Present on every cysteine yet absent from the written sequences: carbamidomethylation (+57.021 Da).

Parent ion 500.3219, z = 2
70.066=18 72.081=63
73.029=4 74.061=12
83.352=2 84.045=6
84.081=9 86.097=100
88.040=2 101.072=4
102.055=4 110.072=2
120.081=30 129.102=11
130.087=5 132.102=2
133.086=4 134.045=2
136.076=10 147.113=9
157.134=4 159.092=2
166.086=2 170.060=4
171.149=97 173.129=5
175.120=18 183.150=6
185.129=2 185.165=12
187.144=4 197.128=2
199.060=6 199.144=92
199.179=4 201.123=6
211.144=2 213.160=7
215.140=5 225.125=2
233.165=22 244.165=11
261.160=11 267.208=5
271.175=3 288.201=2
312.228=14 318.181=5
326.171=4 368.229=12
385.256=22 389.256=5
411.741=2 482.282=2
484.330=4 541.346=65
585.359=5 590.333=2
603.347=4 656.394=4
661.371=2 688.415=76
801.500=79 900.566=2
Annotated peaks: immonium P at 70.066 | immonium V at 72.081 | immonium L/I at 86.097 | immonium F at 120.081 | a2 at 171.149 | y1 at 175.120 | int(PI-CO) at 183.150 | int(VL-CO) at 185.165 | int(VP) at 197.128 | b2 at 199.144 | int(PI) at 211.144 | int(VL) at 213.160 | int(LF-CO) at 233.165 | int(LF) at 261.160 | y5++ at 271.175 | y2 at 288.201 | b3 at 312.228 | int(LFG) at 318.181 | y3-NH3 at 368.229 | y3 at 385.256 | y5 at 541.346 | y6 at 688.415 | y7 at 801.500 | y8 at 900.566
Peptide candidates:
- VVLFGVPIR (99%)
PTMs: none
Theoretical neutral mass: 998.6277 Da
Error: +1.6 ppm
Backbone bonds with an ion: 7 of 8
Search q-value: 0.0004
Protein: Long chain base biosynthesis protein 1 (LCB1, Q94IB8)
Taxon: Arabidopsis thaliana
Measured neutral mass: 998.629 Da
Residues whose order the peaks leave open: G5-V6

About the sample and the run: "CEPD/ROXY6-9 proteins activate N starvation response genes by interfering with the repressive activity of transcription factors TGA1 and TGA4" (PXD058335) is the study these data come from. Biological source: Arabidopsis thaliana. Proximity labeling (TurboID) was used to identify proteins near the glutaredoxin-like protein ROXY9/CEPD in Arabidopsis roots, to understand how CEPDs activate nitrogen starvation response genes through TGA1/TGA4 transcription factors. Roots from UBQ10:HA2-TurboID-ROXY9 lines (cepd quadruple mutant background) and a UBQ10:HA2-TurboID control line, grown under full-nutrition or full-to-low nitrogen transfer regimes, were biotin-labeled in 4 independent experiments. Recorded for this sample: strain: Col-0; material: root; treatment: biotin 150 µM, 1 h; extract: streptavidin pull-down of biotinylated proteins. Digested with trypsin. Tandem mass spectra were obtained on Q Exactive HF. Multiply charged fragments may be listed at their singly charged m/z, since the data were charge-deconvoluted.